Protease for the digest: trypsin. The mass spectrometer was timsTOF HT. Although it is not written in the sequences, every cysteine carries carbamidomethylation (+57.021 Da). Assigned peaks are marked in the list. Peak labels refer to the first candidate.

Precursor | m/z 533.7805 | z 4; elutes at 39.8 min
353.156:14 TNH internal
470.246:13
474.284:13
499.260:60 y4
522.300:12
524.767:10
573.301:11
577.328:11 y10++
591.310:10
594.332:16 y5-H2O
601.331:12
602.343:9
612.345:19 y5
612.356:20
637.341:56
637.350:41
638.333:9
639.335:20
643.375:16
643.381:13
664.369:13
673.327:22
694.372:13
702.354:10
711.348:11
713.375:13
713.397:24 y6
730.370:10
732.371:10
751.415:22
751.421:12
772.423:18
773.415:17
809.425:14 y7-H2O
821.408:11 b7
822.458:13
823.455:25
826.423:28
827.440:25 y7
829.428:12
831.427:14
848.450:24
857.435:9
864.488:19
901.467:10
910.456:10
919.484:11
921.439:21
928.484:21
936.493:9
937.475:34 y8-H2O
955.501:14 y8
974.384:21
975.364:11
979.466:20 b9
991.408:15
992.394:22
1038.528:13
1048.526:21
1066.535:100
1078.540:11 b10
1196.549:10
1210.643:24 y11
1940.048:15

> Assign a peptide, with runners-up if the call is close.
TESKLDFTGVVQNTITNHK
Posterior probability: 99%

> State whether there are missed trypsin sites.
Number missed: 1, directly after K4.